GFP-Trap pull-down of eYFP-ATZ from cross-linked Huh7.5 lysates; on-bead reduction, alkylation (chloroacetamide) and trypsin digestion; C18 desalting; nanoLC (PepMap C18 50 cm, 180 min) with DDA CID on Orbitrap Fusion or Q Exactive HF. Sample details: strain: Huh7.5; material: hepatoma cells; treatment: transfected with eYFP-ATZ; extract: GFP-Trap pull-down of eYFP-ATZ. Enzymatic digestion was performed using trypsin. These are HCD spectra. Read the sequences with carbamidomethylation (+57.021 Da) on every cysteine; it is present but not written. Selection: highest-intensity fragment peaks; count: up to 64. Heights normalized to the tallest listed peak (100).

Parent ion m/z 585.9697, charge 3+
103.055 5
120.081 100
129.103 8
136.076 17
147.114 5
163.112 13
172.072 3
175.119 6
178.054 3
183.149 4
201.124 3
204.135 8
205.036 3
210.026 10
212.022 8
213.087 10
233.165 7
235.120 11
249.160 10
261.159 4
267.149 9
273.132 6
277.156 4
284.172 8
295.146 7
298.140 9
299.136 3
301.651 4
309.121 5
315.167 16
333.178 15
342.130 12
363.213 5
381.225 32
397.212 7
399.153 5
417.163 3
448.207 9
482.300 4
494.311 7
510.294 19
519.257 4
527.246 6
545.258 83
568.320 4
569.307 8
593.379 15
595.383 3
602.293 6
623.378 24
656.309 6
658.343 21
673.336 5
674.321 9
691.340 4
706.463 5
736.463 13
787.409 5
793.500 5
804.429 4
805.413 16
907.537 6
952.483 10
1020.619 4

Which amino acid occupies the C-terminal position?
Residue: lysine (K).

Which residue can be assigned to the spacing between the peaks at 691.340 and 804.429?
Peak-to-peak difference 113.089; matches leucine or isoleucine (L/I), residue mass 113.084.

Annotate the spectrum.
147.114 y1 +K
204.135 y2 +G
333.178 y3 +E
448.207 y4 +D
545.258 y5 +P
273.132 y5^2
658.343 y6 +L
805.413 y7 +F
952.483 y8 +F
277.156 b2 +YL
519.257 b5 +GNA
691.340 b7 +TA
804.429 b8 +I
129.103 y1-H2O
315.167 y3-H2O
527.246 y5-H2O
602.293 b6-H2O
673.336 b7-H2O
674.321 b7-NH3
787.409 b8-NH3
249.160 a2
172.072 GN internal
213.087 PD internal
233.165 IF-CO internal
261.159 IF internal
267.149 FF-CO internal
295.146 FF internal
342.130 PDE internal
399.153 PDEG internal
120.081 immonium F
136.076 immonium Y

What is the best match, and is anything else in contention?
* YLGNATAIFFLPDEGK - confident
Another precursor seems to contribute: IPAEVLILNSIVLPHK/3 at m/z 586.03, with y2 284.172, y3 381.225, y4 494.311, b5 510.294, y5 593.379, b6 623.378, y6 706.463, b7 736.463, y7 793.500, y8 907.537, y9 1020.619